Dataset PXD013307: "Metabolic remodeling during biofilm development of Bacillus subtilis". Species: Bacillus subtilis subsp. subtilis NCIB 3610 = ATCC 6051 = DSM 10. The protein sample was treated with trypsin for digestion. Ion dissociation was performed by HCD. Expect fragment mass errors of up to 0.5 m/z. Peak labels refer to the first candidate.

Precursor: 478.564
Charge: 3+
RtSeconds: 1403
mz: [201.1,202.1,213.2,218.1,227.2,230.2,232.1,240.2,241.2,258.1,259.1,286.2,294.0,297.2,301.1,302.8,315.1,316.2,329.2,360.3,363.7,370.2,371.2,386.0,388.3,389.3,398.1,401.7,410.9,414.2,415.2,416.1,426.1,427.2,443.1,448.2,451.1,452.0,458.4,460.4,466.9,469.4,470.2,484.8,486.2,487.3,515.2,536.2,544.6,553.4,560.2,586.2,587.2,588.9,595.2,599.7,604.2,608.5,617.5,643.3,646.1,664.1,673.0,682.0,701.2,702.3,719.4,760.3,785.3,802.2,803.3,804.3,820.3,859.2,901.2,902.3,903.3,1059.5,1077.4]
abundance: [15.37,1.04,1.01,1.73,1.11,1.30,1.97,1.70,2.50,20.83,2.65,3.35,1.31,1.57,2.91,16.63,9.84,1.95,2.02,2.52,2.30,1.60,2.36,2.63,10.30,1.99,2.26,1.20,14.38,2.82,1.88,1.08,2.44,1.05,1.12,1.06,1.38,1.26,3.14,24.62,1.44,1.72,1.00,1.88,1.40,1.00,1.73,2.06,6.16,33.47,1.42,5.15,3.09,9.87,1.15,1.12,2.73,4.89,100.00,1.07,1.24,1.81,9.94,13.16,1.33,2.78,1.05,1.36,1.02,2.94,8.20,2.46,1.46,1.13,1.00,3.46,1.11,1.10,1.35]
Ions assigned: 388.3 (y3), 604.2 (y5), 302.8 (y5++), 360.3 (y6++), 410.9 (y7++), 460.4 (y8++), 553.4 (y9++), 588.9 (y10++), 617.5 (y11++), 682.0 (y12++), 201.1 (b2), 258.1 (b3), 329.2 (b4), 371.2 (y3-NH3), 702.3 (y6-NH3), 803.3 (y7-NH3), 673.0 (y12-H2O++), 389.3 (y3 13C), 804.3 (y7-NH3 13C)
Peptide call: AEGAWVTDTDGRR
Reliability: 99%
Formula: C59H92N20O22 | Intensity explained: 71% | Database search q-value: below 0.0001 | Organism: Bacillus subtilis | Neutral mass: 1432.670 Da